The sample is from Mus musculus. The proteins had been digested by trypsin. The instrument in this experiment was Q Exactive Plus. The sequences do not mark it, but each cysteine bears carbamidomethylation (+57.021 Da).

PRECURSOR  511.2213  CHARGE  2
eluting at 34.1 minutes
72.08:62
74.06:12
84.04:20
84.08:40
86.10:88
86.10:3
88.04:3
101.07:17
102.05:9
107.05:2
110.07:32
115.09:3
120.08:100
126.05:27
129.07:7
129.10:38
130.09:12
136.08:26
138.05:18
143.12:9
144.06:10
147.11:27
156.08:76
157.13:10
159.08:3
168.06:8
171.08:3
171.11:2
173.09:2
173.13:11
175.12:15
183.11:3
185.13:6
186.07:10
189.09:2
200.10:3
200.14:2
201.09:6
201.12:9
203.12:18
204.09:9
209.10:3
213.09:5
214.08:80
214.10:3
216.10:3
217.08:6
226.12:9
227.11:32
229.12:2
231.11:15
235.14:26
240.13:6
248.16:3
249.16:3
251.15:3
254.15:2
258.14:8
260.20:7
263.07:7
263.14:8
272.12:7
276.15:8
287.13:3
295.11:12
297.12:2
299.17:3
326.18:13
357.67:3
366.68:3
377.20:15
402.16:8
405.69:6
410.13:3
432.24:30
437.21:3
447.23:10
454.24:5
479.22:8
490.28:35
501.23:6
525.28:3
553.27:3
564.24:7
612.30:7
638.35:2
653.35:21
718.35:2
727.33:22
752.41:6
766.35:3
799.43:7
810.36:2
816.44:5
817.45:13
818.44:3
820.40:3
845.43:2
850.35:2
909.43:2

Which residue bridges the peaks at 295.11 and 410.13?
The gap equals 115.02 and corresponds to aspartate (D), which has a residue mass of 115.03.

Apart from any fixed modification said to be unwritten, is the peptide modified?
Affirmative: oxidation on M2.

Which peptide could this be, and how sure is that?
1. FM(+15.99)DSAQVAH [high]

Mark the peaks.
120.08 [imm. F]; 156.08 [y1]; 72.08 [imm. V]; 110.07 [imm. H]; 227.11 [y2]; 727.33 [y7]; 84.04 [imm. Q-NH3]; 101.07 [imm. Q]; 231.11 [b2-CH4SO]; 326.18 [y3]; 295.11 [b2]; 263.14 [y5²⁺]; 479.22 [prec-CH4SO²⁺]; 402.16 [internal-DSAQ]; 612.30 [y6]; 454.24 [y4]; 410.13 [b3]; 287.13 [internal-SAQ]; 437.21 [y4-NH3]; 209.10 [y2-H2O]; 88.04 [imm. D]; 525.28 [y5]; 299.17 [internal-AQV]; 810.36 [y8-CH4SO]

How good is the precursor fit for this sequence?
We calculate m/z 511.2240, so the error is -5.3 ppm.

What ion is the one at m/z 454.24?
m/z 454.24 is identified as y4, representing the last 4 residues (QVAH), charge 1+.